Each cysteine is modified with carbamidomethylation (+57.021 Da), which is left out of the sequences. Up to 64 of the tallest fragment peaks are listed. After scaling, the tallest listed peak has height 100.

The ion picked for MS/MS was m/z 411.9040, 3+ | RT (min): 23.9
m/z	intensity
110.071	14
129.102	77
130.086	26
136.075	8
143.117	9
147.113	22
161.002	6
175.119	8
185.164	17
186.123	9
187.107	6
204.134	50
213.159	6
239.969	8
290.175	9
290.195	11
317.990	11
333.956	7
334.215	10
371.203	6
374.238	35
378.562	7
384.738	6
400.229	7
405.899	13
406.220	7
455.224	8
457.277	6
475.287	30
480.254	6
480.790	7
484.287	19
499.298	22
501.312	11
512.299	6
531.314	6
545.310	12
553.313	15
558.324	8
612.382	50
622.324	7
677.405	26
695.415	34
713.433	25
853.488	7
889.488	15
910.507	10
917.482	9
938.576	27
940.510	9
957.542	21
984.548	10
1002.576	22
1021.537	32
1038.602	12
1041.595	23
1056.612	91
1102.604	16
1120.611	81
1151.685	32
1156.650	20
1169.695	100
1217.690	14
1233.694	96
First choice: IVRDKM[Oxidation]TGIGK (prob. 99%)
PTMs: oxidation on M6
Chemical formula: C52H96N16O16S
Precursor error: -0.7 ppm
Explained intensity: 61%
Observed mass: 1232.690 Da
Residues whose order the peaks leave open: R3-D4
Peak identities: 129.102: y1-H2O; 130.086: y1-NH3; 147.113: y1; 185.164: a2; 186.123: y2-H2O; 187.107: y2-NH3; 204.134: y2; 213.159: b2; 371.203: b6-H2O²⁺; 374.238: y4; 400.229: int RDK; 405.899: prec-H2O³⁺; 457.277: y5-H2O; 475.287: y5; 484.287: b4; 499.298: int VRDK; 558.324: y6-CH4SO; 612.382: b5; 622.324: y6; 695.415: b6-CH4SO; 853.488: b8-CH4SO; 889.488: a8; 917.482: b8; 957.542: y9-CH4SO; 1021.537: y9; 1056.612: y10-CH4SO; 1102.604: y10-H2O; 1120.611: y10; 1233.694: prec

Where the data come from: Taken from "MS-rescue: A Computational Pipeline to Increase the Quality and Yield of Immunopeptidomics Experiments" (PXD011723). The analysed material came from Homo sapiens. Immunopeptidomics of the Jurkat T-cell leukemia line, in which HLA class I peptides were isolated after cell lysis with different detergents at concentrations above or below their critical micelle concentration. The data serve to test a computational pipeline that refines peptide-spectrum assignment using the HLA allele binding specificities of the cell line. The sample: strain: Jurkat; material: cells; health: T-cell acute lymphoblastic leukemia; treatment: lysis with Triton X-100; dose: 0.113% (w/v); detergent concentration: high relative to critical micelle concentration; extract: HLA class I immunoprecipitation (W6/32); fraction: pooled even fractions. No protease was used to prepare these peptides. Tandem mass spectra were obtained on Orbitrap Fusion Lumos.